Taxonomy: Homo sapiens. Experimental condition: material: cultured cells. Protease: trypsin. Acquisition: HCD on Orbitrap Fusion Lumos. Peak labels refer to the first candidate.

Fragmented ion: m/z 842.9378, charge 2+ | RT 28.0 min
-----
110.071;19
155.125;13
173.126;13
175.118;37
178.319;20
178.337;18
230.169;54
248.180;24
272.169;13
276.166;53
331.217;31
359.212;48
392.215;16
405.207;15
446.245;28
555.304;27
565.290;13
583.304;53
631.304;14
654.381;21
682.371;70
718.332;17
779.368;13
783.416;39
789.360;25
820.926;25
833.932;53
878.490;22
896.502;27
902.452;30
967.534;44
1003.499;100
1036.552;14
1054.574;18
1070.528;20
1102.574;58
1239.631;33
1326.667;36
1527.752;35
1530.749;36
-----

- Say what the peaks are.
  m/z 175.12: y1
m/z 276.17: y2
m/z 405.21: y3
m/z 631.30: y5
m/z 718.33: y6
m/z 789.36: y7
m/z 902.45: y8
m/z 1003.50: y9
m/z 1102.57: y10
m/z 1239.63: y11
m/z 1326.67: y12
m/z 359.21: b1
m/z 446.25: b2
m/z 583.30: b3
m/z 682.37: b4
m/z 783.42: b5
m/z 896.50: b6
m/z 967.53: b7
m/z 1054.57: b8
m/z 565.29: b3-H2O
m/z 878.49: b6-H2O
m/z 1036.55: b8-H2O
m/z 331.22: a1
m/z 555.30: a3
m/z 833.93: parent-H2O 2+
m/z 110.07: immonium H
m/z 230.17: intact tag

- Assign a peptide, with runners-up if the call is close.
  [+229.1629]-ESHVTLASPEETR
Estimated probability: 99%

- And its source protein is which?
  Vasorin (VASN, Q6EMK4), residues 315 to 327.

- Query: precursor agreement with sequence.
  The theoretical m/z is 842.9388, which gives an error of -1.2 ppm.

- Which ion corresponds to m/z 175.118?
  m/z 175.118 represents y1, namely the last residue (R), charge 1+.

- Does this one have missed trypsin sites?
  None.